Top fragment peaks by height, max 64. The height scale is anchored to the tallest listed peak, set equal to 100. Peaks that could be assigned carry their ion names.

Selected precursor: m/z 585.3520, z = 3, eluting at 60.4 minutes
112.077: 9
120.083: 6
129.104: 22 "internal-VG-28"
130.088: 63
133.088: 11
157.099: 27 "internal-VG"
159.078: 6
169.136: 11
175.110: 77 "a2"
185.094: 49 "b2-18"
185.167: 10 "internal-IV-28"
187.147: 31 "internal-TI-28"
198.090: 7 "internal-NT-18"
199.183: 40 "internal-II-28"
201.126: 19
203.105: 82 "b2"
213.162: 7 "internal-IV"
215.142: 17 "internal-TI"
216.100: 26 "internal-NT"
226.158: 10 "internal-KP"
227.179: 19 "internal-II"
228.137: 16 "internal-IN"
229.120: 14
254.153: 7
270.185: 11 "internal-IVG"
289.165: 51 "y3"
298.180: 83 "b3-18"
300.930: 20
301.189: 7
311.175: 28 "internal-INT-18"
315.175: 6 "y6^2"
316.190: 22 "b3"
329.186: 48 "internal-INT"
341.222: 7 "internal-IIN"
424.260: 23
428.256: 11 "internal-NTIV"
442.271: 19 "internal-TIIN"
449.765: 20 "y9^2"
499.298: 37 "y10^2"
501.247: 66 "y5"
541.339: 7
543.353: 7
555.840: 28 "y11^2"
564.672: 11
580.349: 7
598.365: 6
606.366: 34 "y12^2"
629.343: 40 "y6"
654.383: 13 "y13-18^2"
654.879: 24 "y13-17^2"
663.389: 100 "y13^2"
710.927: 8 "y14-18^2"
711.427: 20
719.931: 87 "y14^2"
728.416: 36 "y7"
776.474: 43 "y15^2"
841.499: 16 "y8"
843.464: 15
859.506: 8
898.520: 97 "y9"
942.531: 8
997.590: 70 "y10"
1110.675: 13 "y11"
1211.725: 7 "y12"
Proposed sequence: TTIINTIVGLVKPDGGR
Est. probability: 0.99
Other contenders: none in contention
Mods: none; Chemical formula: C77H136N22O24; Theoretical neutral mass: 1753.0098 Da; Mass error: +13.9 ppm; Matched intensity: 84%; Measured neutral mass: 1753.034 Da; Residues whose order the peaks leave open: P13-D14, G15-R17

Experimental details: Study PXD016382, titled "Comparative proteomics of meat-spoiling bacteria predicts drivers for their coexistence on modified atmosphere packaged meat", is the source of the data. The sample: material: bacterial cells; medium: meat simulation medium; time: exponential growth phase. enzyme=trypsin. The mass spectrometer used was Q Exactive HF-X, with HCD as the fragmentation method.